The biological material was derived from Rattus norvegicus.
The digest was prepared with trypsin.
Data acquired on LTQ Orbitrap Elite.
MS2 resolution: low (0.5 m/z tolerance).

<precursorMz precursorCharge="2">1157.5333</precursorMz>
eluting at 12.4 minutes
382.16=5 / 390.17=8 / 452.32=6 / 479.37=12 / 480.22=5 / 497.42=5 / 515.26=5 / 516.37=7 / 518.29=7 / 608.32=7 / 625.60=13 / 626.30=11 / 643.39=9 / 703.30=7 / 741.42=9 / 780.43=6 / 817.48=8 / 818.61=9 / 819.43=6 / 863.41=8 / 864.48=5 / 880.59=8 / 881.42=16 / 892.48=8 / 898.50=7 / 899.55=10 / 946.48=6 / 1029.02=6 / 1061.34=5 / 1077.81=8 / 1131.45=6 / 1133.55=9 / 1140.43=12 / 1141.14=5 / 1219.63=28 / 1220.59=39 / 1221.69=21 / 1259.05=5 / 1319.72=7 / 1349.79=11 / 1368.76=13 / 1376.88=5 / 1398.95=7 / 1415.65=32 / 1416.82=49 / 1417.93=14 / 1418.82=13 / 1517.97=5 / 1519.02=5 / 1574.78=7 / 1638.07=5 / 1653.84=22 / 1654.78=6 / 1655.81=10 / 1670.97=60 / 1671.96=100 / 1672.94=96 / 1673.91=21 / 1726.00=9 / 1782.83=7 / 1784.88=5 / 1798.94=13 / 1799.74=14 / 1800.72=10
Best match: EQASVQPGTPVSWEN[+0.9840]NAENQK - 55%; else EQASVQPGTPVSWENN[+0.9840]AENQK - 10%
Positional isomers that this scan does not fully resolve.
Peak identities (top candidate): y4 (518.29), y6 (703.30), y7 (818.61), y9 (1133.55), y10 (1220.59), y11 (1319.72), y12 (1416.82), y14 (1574.78), y15 (1671.96), y19^2 (1029.02), b5 (515.26), b6 (643.39), b9 (898.50), b16 (1726.00), y15-18 (1653.84), y16-17 (1782.83), b5-18 (497.42), b6-18 (625.60), b6-17 (626.30), b8-17 (780.43), b9-18 (880.59), b9-17 (881.42), b13-18 (1349.79), y7+i (819.43), y10+i (1221.69), y12+i (1417.93), y15+i (1672.94)